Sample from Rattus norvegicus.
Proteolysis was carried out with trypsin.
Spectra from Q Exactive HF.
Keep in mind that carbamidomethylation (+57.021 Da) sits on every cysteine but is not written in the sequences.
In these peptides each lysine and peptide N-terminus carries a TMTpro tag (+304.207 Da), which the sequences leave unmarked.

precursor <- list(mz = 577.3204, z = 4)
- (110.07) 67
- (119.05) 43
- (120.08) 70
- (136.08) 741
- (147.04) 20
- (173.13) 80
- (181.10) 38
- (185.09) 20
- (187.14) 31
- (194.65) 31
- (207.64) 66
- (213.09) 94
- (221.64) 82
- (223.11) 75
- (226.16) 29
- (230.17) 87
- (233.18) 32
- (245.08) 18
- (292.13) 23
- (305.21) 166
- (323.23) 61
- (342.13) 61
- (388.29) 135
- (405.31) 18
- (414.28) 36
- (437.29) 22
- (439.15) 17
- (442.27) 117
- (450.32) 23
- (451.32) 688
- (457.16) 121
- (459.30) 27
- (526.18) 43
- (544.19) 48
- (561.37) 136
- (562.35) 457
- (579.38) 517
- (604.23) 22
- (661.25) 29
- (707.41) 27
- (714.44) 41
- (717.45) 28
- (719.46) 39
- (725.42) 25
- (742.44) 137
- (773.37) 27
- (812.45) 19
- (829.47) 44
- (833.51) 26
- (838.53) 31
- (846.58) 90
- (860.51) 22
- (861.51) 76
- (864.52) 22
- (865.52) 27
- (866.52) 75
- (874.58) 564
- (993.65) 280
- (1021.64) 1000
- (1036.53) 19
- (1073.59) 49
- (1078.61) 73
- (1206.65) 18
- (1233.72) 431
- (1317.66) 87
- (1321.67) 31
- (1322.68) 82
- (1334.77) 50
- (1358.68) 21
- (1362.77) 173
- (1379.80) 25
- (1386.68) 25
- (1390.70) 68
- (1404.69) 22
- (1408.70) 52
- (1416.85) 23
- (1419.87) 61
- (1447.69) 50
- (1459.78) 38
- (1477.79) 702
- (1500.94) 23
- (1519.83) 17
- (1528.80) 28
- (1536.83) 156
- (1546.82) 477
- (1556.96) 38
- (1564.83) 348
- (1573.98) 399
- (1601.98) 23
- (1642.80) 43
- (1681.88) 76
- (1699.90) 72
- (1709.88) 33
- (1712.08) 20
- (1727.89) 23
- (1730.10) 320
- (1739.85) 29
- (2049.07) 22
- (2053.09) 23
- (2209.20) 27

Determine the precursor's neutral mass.
Applying (m/z − 1.00728) × 4 yields 2305.252 Da.

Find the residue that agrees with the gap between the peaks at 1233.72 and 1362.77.
The two peaks differ by 129.05; this matches glutamate (E), residue mass 129.04.

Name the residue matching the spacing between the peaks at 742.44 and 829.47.
The match is serine (S): gap 87.03, residue mass 87.03.

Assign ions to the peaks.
{"y1 +K": 451.32, "y1^2": 226.16, "y2 +Q": 579.38, "y3 +Y": 742.44, "y4 +S": 829.47, "b1 +H": 442.27, "b1^2": 221.64, "b2 +K": 874.58, "b3 +F": 1021.64, "b5 +PD": 1233.72, "b6 +E": 1362.77, "b7 +D": 1477.79, "b8 +S": 1564.83, "b9 +Y": 1727.89, "y2-H2O": 561.37, "y2-NH3": 562.35, "y3-NH3": 725.42, "y4-NH3": 812.45, "b7-H2O": 1459.78, "b8-H2O": 1546.82, "b9-H2O": 1709.88, "a1": 414.28, "a2": 846.58, "a3": 993.65, "a6": 1334.77, "a8": 1536.83, "a9": 1699.90, "int. PD-CO": 185.09, "int. PD": 213.09, "int. DE": 245.08, "int. YQ": 292.13, "int. PDE": 342.13, "int. PDED": 457.16, "int. PDEDS": 544.19, "imm(H)": 110.07, "imm(F)": 120.08, "imm(Y)": 136.08, "tag ion": 305.21}

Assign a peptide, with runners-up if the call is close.
HKFPDEDSYQK, 99%